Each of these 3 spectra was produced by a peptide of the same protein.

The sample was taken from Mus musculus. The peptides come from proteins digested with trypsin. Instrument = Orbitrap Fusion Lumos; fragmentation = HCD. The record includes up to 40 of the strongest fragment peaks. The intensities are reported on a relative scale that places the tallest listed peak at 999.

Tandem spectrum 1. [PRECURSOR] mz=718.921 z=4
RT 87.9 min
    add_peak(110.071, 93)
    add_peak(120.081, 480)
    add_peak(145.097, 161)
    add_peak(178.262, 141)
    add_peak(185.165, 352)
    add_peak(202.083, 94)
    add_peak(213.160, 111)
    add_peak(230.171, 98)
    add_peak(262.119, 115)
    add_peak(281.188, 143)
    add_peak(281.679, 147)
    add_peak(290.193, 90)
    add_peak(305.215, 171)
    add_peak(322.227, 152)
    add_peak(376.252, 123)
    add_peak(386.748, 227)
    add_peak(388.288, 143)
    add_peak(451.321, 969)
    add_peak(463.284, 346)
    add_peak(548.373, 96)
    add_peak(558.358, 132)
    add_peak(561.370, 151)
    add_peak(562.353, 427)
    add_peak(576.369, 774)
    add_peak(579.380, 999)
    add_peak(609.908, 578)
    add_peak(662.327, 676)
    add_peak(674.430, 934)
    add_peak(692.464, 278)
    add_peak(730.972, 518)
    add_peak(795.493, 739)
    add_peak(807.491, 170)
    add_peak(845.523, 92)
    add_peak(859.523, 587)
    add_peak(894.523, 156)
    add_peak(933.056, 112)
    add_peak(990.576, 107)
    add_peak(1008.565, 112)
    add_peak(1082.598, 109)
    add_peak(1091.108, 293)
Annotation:
451.321: y1
579.380: y2
290.193: y2^2
692.464: y3
807.491: y4
894.523: y5
1008.565: y6
376.252: b1
463.284: b2
576.369: b3
609.908: b6^2
674.430: b7^2
730.972: b8^2
795.493: b9^2
859.523: b10^2
933.056: b11^2
1091.108: b14^2
561.370: y2-18
562.353: y2-17
281.679: y2-17^2
558.358: b3-18
1082.598: b14-17^2
548.373: a3
202.083: int NS
262.119: int FN
120.081: imm(F)
305.215: tag ion
Likeliest peptide: [TMTpro]-ASIPLK[TMTpro]ELEQFNSDIQK[TMTpro] 99%

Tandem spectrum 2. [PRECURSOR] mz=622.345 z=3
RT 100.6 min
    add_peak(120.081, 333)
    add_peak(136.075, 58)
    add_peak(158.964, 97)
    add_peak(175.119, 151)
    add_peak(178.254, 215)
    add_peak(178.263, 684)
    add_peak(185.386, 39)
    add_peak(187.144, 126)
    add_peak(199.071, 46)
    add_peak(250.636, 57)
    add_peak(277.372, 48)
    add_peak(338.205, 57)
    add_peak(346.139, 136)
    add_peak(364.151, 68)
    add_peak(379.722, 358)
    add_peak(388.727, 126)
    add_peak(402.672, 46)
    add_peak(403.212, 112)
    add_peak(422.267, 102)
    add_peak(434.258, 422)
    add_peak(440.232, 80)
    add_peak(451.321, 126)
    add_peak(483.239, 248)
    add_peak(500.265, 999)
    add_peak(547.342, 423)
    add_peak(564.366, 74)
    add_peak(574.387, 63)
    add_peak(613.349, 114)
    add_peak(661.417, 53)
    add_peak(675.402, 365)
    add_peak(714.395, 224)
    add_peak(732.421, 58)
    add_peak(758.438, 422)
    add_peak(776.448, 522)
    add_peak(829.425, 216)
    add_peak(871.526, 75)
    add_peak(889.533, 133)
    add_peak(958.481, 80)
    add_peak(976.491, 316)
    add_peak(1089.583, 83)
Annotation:
175.119: y1
403.212: y3
500.265: y4
250.636: y4^2
613.349: y5
714.395: y6
829.425: y7
976.491: y8
1089.583: y9
440.232: y11^3
434.258: b1
547.342: b2
675.402: b3
776.448: b4
889.533: b5
483.239: y4-17
958.481: y8-18
758.438: b4-18
871.526: b5-18
346.139: int FDT-18
364.151: int FDT
120.081: imm(F)
Likeliest peptide: [TMTpro]-ELQTIFDTLPPMR 99%

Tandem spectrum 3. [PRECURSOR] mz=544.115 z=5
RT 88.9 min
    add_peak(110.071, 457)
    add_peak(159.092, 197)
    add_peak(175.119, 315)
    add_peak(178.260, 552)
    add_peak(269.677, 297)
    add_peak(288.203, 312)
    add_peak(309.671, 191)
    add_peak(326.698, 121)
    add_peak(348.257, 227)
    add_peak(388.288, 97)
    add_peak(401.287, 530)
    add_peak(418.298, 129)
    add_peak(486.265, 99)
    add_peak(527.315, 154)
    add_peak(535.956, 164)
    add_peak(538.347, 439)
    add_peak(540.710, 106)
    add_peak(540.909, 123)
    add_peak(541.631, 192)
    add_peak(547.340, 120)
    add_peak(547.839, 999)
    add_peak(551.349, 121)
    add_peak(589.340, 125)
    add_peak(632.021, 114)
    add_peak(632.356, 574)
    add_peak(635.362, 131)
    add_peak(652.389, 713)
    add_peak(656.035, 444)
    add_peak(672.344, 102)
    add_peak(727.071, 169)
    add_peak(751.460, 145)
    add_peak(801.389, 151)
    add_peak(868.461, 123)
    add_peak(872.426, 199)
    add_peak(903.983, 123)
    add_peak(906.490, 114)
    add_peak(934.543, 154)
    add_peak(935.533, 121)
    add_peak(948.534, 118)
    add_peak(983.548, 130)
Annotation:
175.119: y1
288.203: y2
401.287: y3
538.347: y4
269.677: y4^2
652.389: y5
326.698: y5^2
751.460: y6
541.631: y13^3
547.839: b4^2
527.315: b8^3
589.340: b9^3
632.356: b10^3
983.548: b11^2
656.035: b11^3
727.071: b13^3
635.362: y5-17
540.710: p-17^5
486.265: int LRSE
110.071: imm(H)
159.092: imm(W)
540.909: p-17^5 M+1
Likeliest peptide: [TMTpro]-K[TMTpro]LEDLRSEWEAVNHLLR 99%

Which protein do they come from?
Dystrophin (Dmd, P11531).